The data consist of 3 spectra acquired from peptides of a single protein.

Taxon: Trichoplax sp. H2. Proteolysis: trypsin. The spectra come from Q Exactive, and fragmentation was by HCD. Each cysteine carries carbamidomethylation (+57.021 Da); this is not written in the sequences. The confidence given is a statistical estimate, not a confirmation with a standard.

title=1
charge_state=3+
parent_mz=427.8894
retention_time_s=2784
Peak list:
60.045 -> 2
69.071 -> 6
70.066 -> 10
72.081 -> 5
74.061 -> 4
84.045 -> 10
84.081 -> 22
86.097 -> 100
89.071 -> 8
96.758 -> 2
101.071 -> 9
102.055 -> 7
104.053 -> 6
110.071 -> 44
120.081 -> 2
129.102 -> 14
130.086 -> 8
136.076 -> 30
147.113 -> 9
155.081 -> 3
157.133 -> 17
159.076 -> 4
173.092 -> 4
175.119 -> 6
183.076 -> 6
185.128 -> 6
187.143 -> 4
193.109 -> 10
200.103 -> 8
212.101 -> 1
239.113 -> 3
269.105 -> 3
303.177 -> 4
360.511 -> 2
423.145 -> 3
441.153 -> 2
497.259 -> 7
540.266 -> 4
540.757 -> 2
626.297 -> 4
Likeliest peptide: IAQETLEGHQR (confidence 0.99)
Interpreted peaks:
immonium L/I	86.097
immonium H	110.071
a2	157.133
immonium E-H2O	84.045
immonium Q	101.071
int(AQ)	200.103
y4	497.259
immonium E	102.055
b2	185.128
y1	175.119
y2	303.177
y5	626.297
y9-H2O^2	540.266
immonium T	74.061
y9-NH3^2	540.757

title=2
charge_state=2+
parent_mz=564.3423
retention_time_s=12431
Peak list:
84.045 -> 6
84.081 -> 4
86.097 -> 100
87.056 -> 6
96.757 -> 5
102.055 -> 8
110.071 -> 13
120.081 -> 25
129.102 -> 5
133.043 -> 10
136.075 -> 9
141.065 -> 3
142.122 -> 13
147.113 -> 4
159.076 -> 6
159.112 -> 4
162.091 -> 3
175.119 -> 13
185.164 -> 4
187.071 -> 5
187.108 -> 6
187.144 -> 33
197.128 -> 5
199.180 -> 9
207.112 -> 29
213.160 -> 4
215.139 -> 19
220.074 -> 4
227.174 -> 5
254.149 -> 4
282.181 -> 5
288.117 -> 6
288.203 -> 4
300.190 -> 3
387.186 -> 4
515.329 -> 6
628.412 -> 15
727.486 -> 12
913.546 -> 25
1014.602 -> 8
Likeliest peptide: ITGEVLNIIR (confidence 0.99)
Interpreted peaks:
immonium L/I	86.097
a2	187.144
y8	913.546
b2	215.139
y5	628.412
y1	175.119
y6	727.486
int(II-CO)	199.180
immonium E	102.055
y9	1014.602
y4	515.329
int(TGE)	288.117
int(TG)	159.076
immonium N	87.056
immonium E-H2O	84.045
b2-H2O	197.128
int(II)	227.174
int(GE)	187.071
int(VL-CO)	185.164
y2	288.203
int(TGEV)	387.186
int(VL)	213.160
b3-H2O	254.149
int(TG-H2O)	141.065

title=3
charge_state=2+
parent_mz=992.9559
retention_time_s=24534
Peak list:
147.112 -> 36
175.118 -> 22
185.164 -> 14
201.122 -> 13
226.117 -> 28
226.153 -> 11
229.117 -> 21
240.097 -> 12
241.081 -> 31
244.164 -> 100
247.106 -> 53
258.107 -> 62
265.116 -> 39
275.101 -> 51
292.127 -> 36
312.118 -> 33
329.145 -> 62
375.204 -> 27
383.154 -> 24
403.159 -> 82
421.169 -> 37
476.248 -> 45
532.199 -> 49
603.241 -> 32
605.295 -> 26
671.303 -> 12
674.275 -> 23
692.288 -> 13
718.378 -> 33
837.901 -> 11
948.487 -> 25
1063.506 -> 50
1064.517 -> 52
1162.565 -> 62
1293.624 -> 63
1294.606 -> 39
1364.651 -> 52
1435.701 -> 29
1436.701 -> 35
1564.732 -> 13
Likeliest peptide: EYQEAAMVDMVLETMPK (confidence 0.95)
Interpreted peaks:
y2	244.164
b3-H2O	403.159
y11	1293.624
int(QEA)	329.145
y10	1162.565
int(QE)	258.107
y9 M+1	1064.517
y12	1364.651
b2-H2O	275.101
y9	1063.506
b4-H2O	532.199
y4	476.248
a2	265.116
b3	421.169
y1	147.112
int(YQ)	292.127
y13 M+1	1436.701
y6	718.378
b5-H2O	603.241
y13	1435.701
y3	375.204
y5	605.295
y8	948.487
b6-H2O	674.275
b6	692.288
y14	1564.732
int(QE-H2O)	240.097
y15-H2O^2	837.901
y2-H2O	226.153

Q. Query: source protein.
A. Band 7 domain-containing protein (TRIADDRAFT_21614, B3RP39, Trichoplax adhaerens).

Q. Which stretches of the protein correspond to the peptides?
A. IAQETLEGHQR (101-111), EYQEAAMVDMVLETMPK (349-365), ITGEVLNIIR (395-404).

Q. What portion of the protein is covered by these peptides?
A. 9% (38 of 434 residues).